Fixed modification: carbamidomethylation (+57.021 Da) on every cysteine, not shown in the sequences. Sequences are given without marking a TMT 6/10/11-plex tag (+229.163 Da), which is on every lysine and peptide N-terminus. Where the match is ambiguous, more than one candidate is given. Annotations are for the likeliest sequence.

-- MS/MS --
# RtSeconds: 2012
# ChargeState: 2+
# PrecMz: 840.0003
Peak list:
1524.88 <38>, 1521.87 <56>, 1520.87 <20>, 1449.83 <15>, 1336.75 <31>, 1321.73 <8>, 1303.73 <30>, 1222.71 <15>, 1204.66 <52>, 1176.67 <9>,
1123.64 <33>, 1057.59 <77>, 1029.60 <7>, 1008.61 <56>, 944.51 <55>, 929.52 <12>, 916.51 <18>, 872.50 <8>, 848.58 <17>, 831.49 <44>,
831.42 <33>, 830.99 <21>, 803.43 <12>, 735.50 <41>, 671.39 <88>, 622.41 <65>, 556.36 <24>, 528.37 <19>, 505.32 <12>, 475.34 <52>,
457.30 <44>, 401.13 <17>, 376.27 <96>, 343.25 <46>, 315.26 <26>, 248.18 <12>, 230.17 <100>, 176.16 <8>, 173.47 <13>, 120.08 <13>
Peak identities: 376.27 (y1); 475.34 (y2); 622.41 (y3); 735.50 (y4); 848.58 (y5); 1008.61 (y6); 1123.64 (y7); 1222.71 (y8); 1336.75 (y9); 343.25 (b1); 457.30 (b2); 556.36 (b3); 671.39 (b4); 831.42 (b5); 944.51 (b6); 1057.59 (b7); 1204.66 (b8); 1303.73 (b9); 315.26 (a1); 528.37 (a3); 803.43 (a5); 916.51 (a6); 1029.60 (a7); 1176.67 (a8); 830.99 (p-H2O++); 831.49 (p-NH3++); 120.08 (immonium F); 230.17 (whole tag)
Peptide call: LNVDCLLFVK, 99%
Mods: only the fixed ones
Precursor mass error: -2.0 ppm
Bonds covered: 9 of 9
Protein: THUMP domain-containing protein (CTHT_0048500, G0SB11)
Position in protein: 144-153
Taxon: Chaetomium thermophilum

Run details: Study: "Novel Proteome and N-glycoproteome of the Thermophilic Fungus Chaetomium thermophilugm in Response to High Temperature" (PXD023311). The analysed material came from Thermochaetoides thermophila. Conditions of this sample: strain: CGMCC 3.17990; material: mycelium; medium: CCM medium; time: 3 days growth; temperature: 30, 50 and 55 °C mixed in one TMT set; fraction: 4. The digest was prepared with trypsin. Instrument and fragmentation method: Q Exactive Plus, HCD.